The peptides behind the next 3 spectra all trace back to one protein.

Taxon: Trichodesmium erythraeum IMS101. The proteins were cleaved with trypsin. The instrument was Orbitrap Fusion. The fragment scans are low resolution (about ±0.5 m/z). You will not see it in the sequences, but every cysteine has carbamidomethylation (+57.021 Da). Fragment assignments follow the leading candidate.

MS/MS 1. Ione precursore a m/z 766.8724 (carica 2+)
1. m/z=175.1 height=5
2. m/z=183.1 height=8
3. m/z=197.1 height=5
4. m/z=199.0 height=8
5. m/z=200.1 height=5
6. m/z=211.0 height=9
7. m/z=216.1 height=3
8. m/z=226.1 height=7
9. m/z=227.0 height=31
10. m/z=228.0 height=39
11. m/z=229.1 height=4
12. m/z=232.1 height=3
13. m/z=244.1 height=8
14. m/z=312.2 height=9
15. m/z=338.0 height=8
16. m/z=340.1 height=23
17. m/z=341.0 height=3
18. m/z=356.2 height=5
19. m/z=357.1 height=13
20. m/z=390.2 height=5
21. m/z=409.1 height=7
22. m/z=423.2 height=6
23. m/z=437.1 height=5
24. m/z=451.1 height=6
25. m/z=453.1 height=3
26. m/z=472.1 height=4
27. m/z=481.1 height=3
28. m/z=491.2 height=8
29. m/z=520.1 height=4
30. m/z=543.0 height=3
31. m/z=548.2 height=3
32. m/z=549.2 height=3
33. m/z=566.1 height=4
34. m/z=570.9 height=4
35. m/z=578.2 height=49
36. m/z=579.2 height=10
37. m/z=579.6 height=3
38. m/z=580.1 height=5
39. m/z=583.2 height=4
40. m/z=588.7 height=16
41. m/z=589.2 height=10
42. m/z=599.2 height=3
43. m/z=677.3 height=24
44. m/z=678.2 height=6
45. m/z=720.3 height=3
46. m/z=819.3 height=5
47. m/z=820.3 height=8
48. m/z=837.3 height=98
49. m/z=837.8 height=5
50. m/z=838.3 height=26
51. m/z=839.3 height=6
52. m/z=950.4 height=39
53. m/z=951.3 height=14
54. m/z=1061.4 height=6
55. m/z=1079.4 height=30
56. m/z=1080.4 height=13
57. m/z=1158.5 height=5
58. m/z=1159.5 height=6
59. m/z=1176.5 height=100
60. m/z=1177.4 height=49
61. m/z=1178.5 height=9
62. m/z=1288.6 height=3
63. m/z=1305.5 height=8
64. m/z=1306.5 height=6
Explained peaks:
y1: 175.1
b2-NH3: 211.0
b2: 228.0
b3-NH3: 340.1
b3: 357.1
y3: 390.2
b4-NH3: 437.1
y4: 491.2
b5-NH3: 566.1
y5: 578.2
y5 iso1: 579.2
b5: 583.2
y10++: 588.7
y6: 677.3
y7-H2O: 819.3
y7-NH3: 820.3
y7: 837.3
y8: 950.4
y8 iso1: 951.3
y9-H2O: 1061.4
y9: 1079.4
y9 iso1: 1080.4
y10-H2O: 1158.5
y10-NH3: 1159.5
y10: 1176.5
y10 iso1: 1177.4
y11-NH3: 1288.6
y11: 1305.5
y11 iso1: 1306.5
First choice: LNEPEICVSTTNR
Conf.: confident

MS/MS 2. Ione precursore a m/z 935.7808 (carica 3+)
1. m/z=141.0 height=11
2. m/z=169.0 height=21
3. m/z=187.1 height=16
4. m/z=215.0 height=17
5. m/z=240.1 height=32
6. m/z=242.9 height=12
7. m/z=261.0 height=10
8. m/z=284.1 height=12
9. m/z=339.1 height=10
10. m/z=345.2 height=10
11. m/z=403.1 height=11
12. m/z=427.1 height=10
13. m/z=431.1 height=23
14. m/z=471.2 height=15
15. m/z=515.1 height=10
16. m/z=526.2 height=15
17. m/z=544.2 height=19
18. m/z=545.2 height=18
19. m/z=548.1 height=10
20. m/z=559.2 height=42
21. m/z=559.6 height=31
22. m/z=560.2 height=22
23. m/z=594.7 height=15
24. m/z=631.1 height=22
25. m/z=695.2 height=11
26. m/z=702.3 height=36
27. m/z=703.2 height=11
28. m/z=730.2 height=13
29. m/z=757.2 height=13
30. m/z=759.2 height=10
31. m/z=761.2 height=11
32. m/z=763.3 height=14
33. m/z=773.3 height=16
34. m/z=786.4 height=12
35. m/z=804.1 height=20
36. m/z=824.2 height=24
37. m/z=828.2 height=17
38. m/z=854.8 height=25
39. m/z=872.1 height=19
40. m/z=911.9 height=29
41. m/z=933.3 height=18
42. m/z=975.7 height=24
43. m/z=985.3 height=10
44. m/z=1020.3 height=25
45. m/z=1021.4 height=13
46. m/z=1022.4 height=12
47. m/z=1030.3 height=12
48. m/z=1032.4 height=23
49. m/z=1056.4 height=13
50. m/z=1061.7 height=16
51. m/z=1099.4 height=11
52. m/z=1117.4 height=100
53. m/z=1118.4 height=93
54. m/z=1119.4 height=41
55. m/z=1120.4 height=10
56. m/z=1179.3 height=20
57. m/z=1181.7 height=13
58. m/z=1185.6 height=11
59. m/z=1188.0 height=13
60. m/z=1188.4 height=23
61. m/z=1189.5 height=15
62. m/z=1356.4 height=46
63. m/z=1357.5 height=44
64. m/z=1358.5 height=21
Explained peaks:
a2: 187.1
b2: 215.0
b3-H2O or y3-NH3: 284.1
b4: 431.1
y5: 471.2
b5-H2O: 526.2
b5: 544.2
y11++: 559.2
y12++: 594.7
y6: 631.1
y7: 702.3
y7 iso1: 703.2
y8: 773.3
b7-H2O: 786.4
y9: 933.3
y10: 1020.3
y10 iso1: 1021.4
y11-H2O: 1099.4
y11: 1117.4
y23++: 1188.0
y12: 1188.4
y14: 1356.4
y14 iso1: 1357.5
First choice: TLSEIFLDAGCIEPAAPSCAACLGGPK
Conf.: confident

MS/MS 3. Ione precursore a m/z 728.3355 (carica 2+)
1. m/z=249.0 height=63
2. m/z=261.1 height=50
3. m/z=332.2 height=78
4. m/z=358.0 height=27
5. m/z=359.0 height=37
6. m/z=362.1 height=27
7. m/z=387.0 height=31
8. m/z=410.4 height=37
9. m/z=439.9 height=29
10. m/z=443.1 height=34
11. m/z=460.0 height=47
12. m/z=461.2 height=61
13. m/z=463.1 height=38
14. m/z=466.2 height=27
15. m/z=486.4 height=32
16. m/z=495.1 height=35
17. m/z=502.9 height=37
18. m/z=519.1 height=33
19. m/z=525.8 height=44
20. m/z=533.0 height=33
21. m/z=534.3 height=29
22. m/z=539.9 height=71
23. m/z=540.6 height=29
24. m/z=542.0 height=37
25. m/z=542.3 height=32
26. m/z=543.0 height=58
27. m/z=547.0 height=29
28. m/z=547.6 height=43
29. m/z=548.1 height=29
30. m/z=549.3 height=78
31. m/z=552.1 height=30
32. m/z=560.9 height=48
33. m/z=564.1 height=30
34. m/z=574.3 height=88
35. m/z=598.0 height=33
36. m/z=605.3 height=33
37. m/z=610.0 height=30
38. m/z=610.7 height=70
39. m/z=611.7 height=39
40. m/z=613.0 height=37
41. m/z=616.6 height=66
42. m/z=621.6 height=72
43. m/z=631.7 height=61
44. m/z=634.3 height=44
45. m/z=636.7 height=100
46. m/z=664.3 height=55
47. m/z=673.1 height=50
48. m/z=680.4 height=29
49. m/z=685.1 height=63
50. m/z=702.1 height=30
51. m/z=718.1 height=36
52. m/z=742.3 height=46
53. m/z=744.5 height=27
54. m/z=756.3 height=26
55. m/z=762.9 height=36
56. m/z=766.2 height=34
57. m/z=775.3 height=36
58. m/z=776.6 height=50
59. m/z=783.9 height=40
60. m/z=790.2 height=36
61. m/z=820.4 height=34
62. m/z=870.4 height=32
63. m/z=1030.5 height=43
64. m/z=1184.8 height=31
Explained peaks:
b2: 249.0
y3: 261.1
y4: 332.2
b3: 362.1
y5: 461.2
y6: 574.3
y8: 820.4
First choice: M[+15.9949]TLCNM[+15.9949]VIEAGGK
Conf.: confident

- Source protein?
  Homoaconitate hydratase family protein (Tery_2728, Q111B2).

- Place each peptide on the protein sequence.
  MTLCNMVIEAGGK (224-236), TLSEIFLDAGCIEPAAPSCAACLGGPK (358-384), LNEPEICVSTTNR (390-402).

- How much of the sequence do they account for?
  Sequence coverage: 53/439 residues, 12%.